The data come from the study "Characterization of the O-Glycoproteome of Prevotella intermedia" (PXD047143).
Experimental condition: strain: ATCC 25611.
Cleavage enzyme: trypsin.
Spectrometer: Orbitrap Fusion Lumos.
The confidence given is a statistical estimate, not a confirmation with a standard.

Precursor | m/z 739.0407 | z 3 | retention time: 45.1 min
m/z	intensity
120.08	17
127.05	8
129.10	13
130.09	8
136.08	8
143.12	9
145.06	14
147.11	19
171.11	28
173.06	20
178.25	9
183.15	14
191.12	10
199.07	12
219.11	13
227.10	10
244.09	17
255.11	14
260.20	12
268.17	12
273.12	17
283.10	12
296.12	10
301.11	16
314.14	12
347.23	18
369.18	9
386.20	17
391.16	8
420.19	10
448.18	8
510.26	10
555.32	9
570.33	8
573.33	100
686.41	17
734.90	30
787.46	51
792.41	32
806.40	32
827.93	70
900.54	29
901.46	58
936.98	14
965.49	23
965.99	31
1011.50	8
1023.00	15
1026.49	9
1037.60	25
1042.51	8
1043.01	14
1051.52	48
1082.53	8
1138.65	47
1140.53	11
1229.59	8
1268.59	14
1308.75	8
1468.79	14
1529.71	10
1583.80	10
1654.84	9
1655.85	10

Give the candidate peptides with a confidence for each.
{"IGN[Deamidated]GAFADC[Carbamidomethyl]GITHITLPESIK": 0.98}

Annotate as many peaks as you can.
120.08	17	imm. F
127.05	8	none
129.10	13	y1-H2O
130.09	8	y1-NH3
136.08	8	none
143.12	9	a2
145.06	14	internal-GN[Deamidated]-CO
147.11	19	y1
171.11	28	b2
173.06	20	internal-GN[Deamidated]
178.25	9	none
183.15	14	none
191.12	10	internal-AF-CO
199.07	12	none
219.11	13	internal-AF
227.10	10	internal-PE
244.09	17	internal-N[Deamidated]GA
255.11	14	none
260.20	12	y2
268.17	12	none
273.12	17	none
283.10	12	none
296.12	10	internal-PES-H2O
301.11	16	internal-GN[Deamidated]GA
314.14	12	internal-PES
347.23	18	y3
369.18	9	none
386.20	17	none
391.16	8	internal-N[Deamidated]GAF
420.19	10	none
448.18	8	none
510.26	10	none
555.32	9	y5-H2O
570.33	8	none
573.33	100	y5
686.41	17	y6
734.90	30	y13^2
787.46	51	y7
792.41	32	y14^2
806.40	32	none
827.93	70	y15^2
900.54	29	y8
901.46	58	y16^2
936.98	14	y17^2
965.49	23	y18^2
965.99	31	y18^2 iso1
1011.50	8	none
1023.00	15	y19^2
1026.49	9	b20-NH3^2
1037.60	25	y9
1042.51	8	y20-H2O^2
1043.01	14	y20-NH3^2
1051.52	48	y20^2
1082.53	8	none
1138.65	47	y10
1140.53	11	none
1229.59	8	none
1268.59	14	none
1308.75	8	y12
1468.79	14	y13
1529.71	10	b15
1583.80	10	y14
1654.84	9	y15
1655.85	10	y15 iso1

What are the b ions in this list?
b2 and b15.

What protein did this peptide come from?
Cell surface protein (CUC04_01265, A0A2G9IEI3), residues 551 to 571; it is shared, with other genes numbering 1.

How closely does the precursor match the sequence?
Theoretical m/z = 739.0403, thus error = +0.5 ppm.

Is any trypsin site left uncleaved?
Missed cleavages: none.